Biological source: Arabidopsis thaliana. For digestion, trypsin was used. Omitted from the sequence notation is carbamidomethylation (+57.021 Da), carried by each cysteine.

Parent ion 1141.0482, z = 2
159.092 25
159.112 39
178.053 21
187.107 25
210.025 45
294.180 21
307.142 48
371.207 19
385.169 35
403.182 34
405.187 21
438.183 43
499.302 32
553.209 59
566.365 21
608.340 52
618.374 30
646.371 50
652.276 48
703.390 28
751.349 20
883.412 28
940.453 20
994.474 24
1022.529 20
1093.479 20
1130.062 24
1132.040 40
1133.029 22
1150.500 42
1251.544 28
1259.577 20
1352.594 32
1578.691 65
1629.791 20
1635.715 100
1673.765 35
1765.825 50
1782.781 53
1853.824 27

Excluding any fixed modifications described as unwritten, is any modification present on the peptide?
No, none.

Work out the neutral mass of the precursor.
2280.082 Da, from (m/z − 1.00728) × 2.

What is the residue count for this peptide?
20 residues.

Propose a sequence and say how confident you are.
  KIWAFGPETTGPNMVVDMCK	almost certain

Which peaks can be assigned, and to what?
- 307.142: y2
- 438.183: y3
- 553.209: y4
- 652.276: y5
- 751.349: y6
- 1093.479: y9
- 1150.500: y10
- 1251.544: y11
- 1352.594: y12
- 1578.691: y14
- 1635.715: y15
- 1782.781: y16
- 1853.824: y17
- 499.302: b4
- 646.371: b5
- 703.390: b6
- 1629.791: b15
- 618.374: a5
- 1132.040: precursor-18^2+
- 371.207: int IWA
- 385.169: int GPET
- 159.092: Imm-W

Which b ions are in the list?
b4, b5, b6 and b15.